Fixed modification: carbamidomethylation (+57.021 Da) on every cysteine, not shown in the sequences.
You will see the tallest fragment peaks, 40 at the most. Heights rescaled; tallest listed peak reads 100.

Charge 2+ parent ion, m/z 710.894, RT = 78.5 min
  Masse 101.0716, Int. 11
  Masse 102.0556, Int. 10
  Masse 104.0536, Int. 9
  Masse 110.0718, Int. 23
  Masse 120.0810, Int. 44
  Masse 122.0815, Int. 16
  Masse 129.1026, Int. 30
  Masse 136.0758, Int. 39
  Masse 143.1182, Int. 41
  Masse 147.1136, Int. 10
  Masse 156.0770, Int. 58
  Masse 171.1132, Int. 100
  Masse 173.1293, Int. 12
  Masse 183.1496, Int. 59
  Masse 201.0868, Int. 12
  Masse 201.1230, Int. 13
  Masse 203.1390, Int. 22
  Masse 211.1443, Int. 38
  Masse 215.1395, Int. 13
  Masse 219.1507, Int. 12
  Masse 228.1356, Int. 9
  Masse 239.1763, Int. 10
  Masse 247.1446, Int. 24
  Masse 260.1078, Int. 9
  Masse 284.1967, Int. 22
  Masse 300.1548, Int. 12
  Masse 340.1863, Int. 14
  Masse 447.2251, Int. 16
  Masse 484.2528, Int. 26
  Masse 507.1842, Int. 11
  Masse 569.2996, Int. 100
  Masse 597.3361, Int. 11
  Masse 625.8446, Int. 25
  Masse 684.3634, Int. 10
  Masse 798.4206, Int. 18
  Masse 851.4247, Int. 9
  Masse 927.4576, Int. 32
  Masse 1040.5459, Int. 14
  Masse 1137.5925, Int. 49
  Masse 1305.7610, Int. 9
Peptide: AVLPIENSLGGTIH (0.99)
Mods: none; Formula: C63H105N17O20; Calculated monoisotopic mass: 1419.7722 Da; Explained intensity: 70%; Neutral mass: 1419.773 Da; Order not fixed by the main ion series: A1-V2, G10-I13
Fragment matches:
y1	156.0770
y5	484.2528
y6	597.3361
y7	684.3634
y8	798.4206
y9	927.4576
y10	1040.5459
y11	1137.5925
y11++	569.2996
y12++	625.8446
b2	171.1132
b3	284.1967
a2	143.1182
int SL-CO	173.1293
int LP-CO	183.1496
int SL	201.1230
int LP	211.1443
int TI	215.1395
int LGG	228.1356
int PIE	340.1863
immonium E	102.0556
immonium H	110.0718

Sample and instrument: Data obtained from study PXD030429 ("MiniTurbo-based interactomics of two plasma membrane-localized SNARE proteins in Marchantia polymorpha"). Sample organism: Marchantia polymorpha. Streptavidin or Myc-Trap pulldown, on-bead trypsin digestion, stage-tip desalting; nanoLC C18 (EASY-nLC) coupled to Q Exactive (Plus), DDA Top10/Top15 HCD. Proteins were proteolysed with trypsin. These are HCD spectra acquired on Q Exactive.